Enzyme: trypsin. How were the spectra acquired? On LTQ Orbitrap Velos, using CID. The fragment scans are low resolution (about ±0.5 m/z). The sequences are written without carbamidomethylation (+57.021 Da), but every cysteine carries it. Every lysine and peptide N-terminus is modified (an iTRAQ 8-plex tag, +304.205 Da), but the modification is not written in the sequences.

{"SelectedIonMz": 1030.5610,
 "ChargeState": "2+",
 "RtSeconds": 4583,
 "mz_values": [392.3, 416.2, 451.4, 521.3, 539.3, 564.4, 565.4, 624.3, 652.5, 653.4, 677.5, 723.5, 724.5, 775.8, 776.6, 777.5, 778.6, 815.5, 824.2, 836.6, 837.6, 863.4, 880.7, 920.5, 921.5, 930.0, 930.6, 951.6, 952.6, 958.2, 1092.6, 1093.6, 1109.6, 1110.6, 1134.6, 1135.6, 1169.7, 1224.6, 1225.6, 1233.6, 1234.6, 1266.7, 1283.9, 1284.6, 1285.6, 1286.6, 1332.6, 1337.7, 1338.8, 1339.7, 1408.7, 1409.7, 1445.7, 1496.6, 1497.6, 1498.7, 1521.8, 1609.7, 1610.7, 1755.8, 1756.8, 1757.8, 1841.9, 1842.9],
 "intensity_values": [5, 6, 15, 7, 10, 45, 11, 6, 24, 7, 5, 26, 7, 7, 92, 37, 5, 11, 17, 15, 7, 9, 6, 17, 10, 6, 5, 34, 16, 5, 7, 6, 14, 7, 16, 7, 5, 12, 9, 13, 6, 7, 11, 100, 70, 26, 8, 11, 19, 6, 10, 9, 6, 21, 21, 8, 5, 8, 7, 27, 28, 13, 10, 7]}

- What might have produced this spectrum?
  {"SFLALDW[Dioxidation]DPDLK": "90%"}

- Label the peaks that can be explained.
  451.4 (y1), 564.4 (y2), 776.6 (y4), 1109.6 (y6), 1224.6 (y7), 1337.7 (y8), 1408.7 (y9), 1521.8 (y10), 392.3 (b1), 539.3 (b2), 652.5 (b3), 723.5 (b4), 836.6 (b5), 951.6 (b6), 1169.7 (b7), 1284.6 (b8), 1496.6 (b10), 1609.7 (b11), 1092.6 (y6-17), 521.3 (b2-18), 1266.7 (b8-18), 624.3 (a3), 565.4 (y2+i), 653.4 (b3+i), 724.5 (b4+i), 777.5 (y4+i), 837.6 (b5+i), 952.6 (b6+i), 1110.6 (y6+i), 1225.6 (y7+i), 1285.6 (b8+i), 1409.7 (y9+i), 1497.6 (b10+i), 1610.7 (b11+i)

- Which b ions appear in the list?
  b1, b2, b3, b4, b5, b6, b7, b8, b10 and b11.

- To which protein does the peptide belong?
  Ubiquitin carboxyl-terminal hydrolase 15 (Usp15, Q9R085, Rattus norvegicus), residues 718 to 729.

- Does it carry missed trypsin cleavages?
  There are none.

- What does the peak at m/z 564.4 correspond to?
  The signal at m/z 564.4 corresponds to y2, namely the last 2 residues (LK), charge 1+.